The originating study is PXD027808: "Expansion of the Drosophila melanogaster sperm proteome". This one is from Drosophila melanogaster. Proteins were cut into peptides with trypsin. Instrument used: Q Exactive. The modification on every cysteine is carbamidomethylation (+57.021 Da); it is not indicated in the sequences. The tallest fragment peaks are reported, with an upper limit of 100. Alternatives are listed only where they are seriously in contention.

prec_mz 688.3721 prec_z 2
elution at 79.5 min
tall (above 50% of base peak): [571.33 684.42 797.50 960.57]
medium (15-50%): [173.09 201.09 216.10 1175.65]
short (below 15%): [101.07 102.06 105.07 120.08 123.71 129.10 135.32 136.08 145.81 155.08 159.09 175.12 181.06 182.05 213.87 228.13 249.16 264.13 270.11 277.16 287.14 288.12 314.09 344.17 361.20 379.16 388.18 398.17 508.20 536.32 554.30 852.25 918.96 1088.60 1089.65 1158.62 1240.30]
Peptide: AESQYLLPIWR (confident, 99%)
Molecular formula: C65H98N16O17
Intensity explained: 88%
Source protein: Dynein-1, subspecies f (Dhc98D, Q9VAV5)
Taxon: Drosophila melanogaster
Precursor neutral mass: 1374.730 Da
Order not fixed by the main ion series: A1-E2, P8-I9
Explained peaks: 175.12: y1; 361.20: y2; 571.33: y4; 684.42: y5; 797.50: y6; 960.57: y7; 1175.65: y9; 201.09: b2; 288.12: b3; 344.17: y2-NH3; 554.30: y4-NH3; 270.11: b3-H2O; 398.17: b4-H2O; 173.09: a2; 216.10: int SQ; 249.16: int YL-CO; 277.16: int YL; 379.16: int SQY; 508.20: int ESQY; 101.07: Q immonium; 102.06: E immonium; 136.08: Y immonium; 159.09: W immonium